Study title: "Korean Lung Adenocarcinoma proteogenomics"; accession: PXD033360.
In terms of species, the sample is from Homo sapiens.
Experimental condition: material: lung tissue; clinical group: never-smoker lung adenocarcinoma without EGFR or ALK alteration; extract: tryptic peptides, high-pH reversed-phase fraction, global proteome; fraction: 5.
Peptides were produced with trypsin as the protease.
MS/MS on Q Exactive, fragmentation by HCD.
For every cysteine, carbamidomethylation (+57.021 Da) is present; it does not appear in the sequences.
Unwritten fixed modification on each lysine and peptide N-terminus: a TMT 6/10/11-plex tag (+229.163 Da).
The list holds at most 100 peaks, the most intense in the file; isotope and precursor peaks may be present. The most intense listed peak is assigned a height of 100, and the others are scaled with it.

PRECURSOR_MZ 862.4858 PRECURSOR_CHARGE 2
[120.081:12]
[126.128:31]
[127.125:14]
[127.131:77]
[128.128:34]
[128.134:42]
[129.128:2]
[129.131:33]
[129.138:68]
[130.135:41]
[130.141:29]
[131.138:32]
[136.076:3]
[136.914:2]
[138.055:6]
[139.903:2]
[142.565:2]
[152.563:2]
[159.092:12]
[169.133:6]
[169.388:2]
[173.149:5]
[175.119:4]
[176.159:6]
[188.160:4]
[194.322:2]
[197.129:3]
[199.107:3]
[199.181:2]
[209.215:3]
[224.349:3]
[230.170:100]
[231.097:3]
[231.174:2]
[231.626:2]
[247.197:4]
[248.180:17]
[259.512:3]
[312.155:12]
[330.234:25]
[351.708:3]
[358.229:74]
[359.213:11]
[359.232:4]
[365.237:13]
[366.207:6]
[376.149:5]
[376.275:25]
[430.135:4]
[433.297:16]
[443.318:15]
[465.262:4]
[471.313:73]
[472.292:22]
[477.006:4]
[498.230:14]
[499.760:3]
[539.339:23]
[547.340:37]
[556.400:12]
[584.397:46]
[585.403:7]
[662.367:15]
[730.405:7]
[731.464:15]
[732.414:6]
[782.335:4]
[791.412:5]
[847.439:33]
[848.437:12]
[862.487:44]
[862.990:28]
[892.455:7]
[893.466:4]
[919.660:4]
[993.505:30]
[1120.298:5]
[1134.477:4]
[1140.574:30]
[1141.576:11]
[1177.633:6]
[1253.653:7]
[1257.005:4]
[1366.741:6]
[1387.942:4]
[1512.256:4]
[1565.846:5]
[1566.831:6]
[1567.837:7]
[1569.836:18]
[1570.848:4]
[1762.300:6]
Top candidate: QLIFTTEDNGK (99%)
Molecular formula: C71[13C]8H128N16[15N]2O24
Precursor mass error: +0.7 ppm
Intensity explained: 75%
Protein: Translin-associated protein X (TSNAX, Q99598)
Residues whose order the peaks leave open: none
Annotated peaks:
ion	m/z
intact tag	230.170
tag reporter	127.131
b1	358.229
b2	471.313
tag reporter	129.138
b3	584.397
parent^2	862.487
tag reporter	128.134
tag reporter	130.135
y3	547.340
tag reporter	128.128
tag reporter	129.131
tag reporter	131.138
tag reporter	126.128
y8	1140.574
y7	993.505
tag reporter	130.141
parent^2+i	862.990
a1	330.234
y1	376.275
y2	433.297
a2	443.318
y4	662.367
b4	731.464
tag reporter	127.125
a3	556.400
imm(F)	120.081
y8+i	1141.576
b3+i	585.403
y9	1253.653
y6	892.455
b8	1177.633
y10	1366.741
y5	791.412
y6+i	893.466
b1+i	359.232
int(TE)	231.097
intact tag+i	231.174
tag reporter	129.128